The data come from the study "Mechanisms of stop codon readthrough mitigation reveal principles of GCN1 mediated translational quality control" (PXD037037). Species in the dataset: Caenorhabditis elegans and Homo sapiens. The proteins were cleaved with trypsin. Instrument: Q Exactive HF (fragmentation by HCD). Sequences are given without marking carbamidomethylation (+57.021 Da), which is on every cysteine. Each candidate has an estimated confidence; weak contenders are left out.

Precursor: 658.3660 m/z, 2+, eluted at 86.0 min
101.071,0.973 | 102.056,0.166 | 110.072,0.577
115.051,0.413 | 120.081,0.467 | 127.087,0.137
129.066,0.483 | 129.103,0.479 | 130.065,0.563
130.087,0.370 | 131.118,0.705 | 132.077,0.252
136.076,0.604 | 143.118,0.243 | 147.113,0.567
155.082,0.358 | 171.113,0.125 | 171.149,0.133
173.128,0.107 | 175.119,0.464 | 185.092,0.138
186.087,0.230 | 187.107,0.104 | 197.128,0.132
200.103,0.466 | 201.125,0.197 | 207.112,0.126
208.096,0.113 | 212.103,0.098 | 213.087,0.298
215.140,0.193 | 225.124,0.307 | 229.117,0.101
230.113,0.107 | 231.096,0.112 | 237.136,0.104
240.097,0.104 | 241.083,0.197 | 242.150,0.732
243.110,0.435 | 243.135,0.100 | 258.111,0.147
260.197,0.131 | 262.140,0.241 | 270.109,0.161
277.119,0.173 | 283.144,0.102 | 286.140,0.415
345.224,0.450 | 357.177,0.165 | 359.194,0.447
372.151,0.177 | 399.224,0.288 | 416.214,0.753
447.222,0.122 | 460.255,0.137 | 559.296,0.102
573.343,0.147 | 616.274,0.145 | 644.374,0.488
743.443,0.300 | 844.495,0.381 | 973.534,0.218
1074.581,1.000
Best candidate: LQTETVAIDAVR
Conf.: 99%
Also possible: nothing close
Modified residues: none
Molecular formula: C56H98N16O20
Calculated mass: 1314.7143 Da
Cleavages seen: 9 of 11
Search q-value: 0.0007
Observed mass: 1314.717 Da
Interpreted peaks: 101.07 = imm. Q; 102.06 = imm. E; 175.12 = y1; 225.12 = b2-NH3; 242.15 = b2; 286.14 = internal DAV; 345.22 = y3; 399.22 = internal VAID; 460.26 = y4; 573.34 = y5; 644.37 = y6; 743.44 = y7; 844.50 = y8; 973.53 = y9; 1074.58 = y10